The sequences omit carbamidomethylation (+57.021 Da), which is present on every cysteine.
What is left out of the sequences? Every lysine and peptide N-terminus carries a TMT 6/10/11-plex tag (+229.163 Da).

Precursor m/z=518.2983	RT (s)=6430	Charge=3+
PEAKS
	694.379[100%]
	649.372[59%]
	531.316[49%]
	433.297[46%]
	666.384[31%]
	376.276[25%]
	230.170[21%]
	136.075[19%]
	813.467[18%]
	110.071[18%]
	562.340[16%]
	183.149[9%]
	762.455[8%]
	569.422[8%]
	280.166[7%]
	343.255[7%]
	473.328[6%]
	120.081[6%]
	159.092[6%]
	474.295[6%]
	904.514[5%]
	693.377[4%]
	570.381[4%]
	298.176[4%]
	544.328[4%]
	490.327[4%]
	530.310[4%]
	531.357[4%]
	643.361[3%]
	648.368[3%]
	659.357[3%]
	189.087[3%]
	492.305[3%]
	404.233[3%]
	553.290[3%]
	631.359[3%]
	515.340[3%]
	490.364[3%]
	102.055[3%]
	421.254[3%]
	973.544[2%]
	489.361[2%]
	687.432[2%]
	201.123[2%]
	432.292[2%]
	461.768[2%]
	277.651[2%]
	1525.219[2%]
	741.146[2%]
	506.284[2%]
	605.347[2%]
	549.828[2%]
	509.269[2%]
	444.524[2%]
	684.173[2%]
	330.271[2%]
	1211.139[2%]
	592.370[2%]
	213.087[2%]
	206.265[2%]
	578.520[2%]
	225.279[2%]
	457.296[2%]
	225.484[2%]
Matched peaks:
102.055: imm. E
136.075: imm. Y
201.123: LS internal
230.170: whole tag
280.166: PLS-18 internal
298.176: PLS internal
343.255: b1
376.276: y1
421.254: y6-18(2+)
433.297: y2
474.295: b2
531.316: b3
544.328: y3-18
562.340: y3
631.359: y4-18
649.372: y4
666.384: a4
694.379: b4
762.455: y5
904.514: b6
973.544: b7-18
Ranked matches:
- LMGYPLSEGK [0.99]
Mods: only the fixed ones
Elemental formula: C65[13C]8H119N13[15N]2O19S
Mass error: -0.4 ppm
Matched intensity: 72%
Bond coverage: 9 of 9
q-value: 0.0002
Order not fixed by the main ion series: none

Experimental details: The origin of the sample is Felis catus. Digestion: trypsin. The mass spectrometer used for acquisition was Orbitrap Fusion Lumos.